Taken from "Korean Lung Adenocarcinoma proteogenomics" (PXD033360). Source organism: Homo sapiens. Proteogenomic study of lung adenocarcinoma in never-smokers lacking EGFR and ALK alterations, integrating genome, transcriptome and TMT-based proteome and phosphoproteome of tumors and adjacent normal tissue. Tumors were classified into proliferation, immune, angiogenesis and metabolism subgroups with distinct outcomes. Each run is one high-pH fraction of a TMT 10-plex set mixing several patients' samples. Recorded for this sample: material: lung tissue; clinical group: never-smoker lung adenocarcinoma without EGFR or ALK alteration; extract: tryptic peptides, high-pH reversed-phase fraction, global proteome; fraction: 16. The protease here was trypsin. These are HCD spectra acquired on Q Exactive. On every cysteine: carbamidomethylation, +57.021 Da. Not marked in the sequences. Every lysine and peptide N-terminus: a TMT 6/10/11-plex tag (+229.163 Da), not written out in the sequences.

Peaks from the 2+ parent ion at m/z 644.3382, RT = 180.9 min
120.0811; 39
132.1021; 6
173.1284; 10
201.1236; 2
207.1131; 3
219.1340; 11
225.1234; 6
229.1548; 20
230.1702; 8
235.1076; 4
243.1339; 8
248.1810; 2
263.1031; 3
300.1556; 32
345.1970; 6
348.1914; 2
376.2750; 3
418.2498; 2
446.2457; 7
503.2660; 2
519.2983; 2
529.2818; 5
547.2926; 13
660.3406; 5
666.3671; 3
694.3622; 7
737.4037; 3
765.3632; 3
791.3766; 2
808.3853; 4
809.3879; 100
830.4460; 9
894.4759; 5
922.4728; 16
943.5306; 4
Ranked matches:
  DTTFDLFSI (prob. 0.99)
Modifications: only the fixed ones; Formula: C57[13C]4H91N10[15N]O19; Calculated monoisotopic mass: 1286.6597 Da; Intensity explained: 69%; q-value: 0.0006; Specificity: one end was not made by the enzyme; Stretches of unproven order: none
Fragment assignments:
- imm F, 120.0811
- y1, 132.1021
- y2-H2O, 201.1236
- int FS-CO, 207.1131
- y2, 219.1340
- whole tag, 230.1702
- int FS, 235.1076
- int FD, 263.1031
- b1, 345.1970
- y3-H2O, 348.1914
- a2, 418.2498
- b2, 446.2457
- a3, 519.2983
- b3-H2O, 529.2818
- b3, 547.2926
- a4, 666.3671
- b4, 694.3622
- b5-H2O, 791.3766
- b5, 809.3879
- a6, 894.4759
- b6, 922.4728